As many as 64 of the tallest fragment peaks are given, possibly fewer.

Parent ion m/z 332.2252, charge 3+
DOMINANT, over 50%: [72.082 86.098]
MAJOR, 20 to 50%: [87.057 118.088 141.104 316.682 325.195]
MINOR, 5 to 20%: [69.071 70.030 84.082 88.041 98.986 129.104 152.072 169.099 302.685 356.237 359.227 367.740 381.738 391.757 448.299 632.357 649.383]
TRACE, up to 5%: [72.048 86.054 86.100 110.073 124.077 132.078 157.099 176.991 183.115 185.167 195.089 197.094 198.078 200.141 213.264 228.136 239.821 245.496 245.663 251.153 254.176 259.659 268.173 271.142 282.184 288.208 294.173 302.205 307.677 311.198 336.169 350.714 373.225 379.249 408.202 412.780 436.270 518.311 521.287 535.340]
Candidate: KLHGGKKKV
Probability correct: 0.70
Next best: -
Ions assigned:
118.088,y1
379.249,b3
436.270,b4
311.198,b6++
302.685,b6-NH3++
72.082,imm V
84.082,imm K-NH3
86.098,imm L/I
110.073,imm H

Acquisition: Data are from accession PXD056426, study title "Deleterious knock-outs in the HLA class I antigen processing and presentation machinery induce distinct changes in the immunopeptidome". The sample is from Homo sapiens. Experimental condition: strain: HAP1; material: cultured cells; extract: HLA class I immunopeptides (W6/32 immunoprecipitation). Digestion enzyme: none used. Fragment spectra were generated by HCD and measured on Q Exactive HF.